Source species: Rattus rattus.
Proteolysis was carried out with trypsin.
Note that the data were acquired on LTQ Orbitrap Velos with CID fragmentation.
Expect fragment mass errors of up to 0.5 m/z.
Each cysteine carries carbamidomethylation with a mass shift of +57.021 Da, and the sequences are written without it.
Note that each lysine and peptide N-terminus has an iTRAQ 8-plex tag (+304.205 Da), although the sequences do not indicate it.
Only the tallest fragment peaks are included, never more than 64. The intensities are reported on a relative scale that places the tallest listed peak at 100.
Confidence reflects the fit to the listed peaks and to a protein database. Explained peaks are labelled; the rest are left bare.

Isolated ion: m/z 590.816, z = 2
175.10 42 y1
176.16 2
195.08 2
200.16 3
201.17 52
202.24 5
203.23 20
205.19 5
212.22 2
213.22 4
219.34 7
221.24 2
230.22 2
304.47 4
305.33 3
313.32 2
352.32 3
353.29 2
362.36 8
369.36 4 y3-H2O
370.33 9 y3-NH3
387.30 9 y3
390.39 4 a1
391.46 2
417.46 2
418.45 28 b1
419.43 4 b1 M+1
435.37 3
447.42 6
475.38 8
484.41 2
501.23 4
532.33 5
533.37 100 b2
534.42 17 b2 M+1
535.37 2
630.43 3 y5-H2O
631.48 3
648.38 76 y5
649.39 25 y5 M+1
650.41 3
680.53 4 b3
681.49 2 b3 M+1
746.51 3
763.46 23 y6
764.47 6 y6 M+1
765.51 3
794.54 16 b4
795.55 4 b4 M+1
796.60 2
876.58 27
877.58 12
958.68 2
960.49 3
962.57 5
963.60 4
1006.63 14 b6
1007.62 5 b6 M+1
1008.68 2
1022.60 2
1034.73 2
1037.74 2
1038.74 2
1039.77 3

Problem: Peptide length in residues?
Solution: Its length is 7 residues.

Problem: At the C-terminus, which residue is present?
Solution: R, that is, arginine.

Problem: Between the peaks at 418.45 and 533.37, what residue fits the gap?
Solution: The residue matching the gap of 114.92 is aspartate (D), residue mass 115.03.

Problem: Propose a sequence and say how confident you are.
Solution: LDFNPDR
How sure: firm, 98%